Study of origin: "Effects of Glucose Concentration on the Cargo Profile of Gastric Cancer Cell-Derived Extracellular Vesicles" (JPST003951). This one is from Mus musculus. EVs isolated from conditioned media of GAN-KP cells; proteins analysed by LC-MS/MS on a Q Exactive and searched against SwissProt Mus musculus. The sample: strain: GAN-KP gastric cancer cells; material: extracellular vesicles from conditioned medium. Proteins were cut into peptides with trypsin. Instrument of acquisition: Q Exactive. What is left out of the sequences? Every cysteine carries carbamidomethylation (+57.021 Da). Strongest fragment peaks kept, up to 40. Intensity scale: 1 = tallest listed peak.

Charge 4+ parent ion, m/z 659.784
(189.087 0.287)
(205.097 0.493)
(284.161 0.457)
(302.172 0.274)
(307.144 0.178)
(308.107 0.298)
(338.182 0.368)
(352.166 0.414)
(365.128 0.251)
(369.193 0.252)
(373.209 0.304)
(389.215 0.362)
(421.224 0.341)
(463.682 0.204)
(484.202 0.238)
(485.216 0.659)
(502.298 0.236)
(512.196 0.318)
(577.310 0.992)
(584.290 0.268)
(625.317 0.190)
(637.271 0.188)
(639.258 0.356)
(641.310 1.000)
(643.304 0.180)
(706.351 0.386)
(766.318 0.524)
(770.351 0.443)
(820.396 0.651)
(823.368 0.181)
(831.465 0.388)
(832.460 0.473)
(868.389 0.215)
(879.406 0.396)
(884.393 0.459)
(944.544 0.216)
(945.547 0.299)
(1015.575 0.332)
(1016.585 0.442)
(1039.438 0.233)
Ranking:
1. FGFCPMAAHEEICTTNEGVM[+15.9949]YR (very likely)
Mods: oxidation on M20 | Elemental formula: C112H166N30O36S4 | Calculated monoisotopic mass: 2635.0964 Da | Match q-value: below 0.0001 | Species: Mus musculus | Residues the ladder does not order: F1-G2, P5-E11, I12-T15, Y21-R22
Ions assigned:
mz,ion
205.10,b2
338.18,y2
352.17,b3
365.13,internal GFC
484.20,a4
485.22,y3
512.20,b4
577.31,y5-CH4SO
584.29,y4
639.26,b11(2+)
641.31,y5
706.35,y6-CH4SO
770.35,y6
820.40,y7-CH4SO
884.39,y7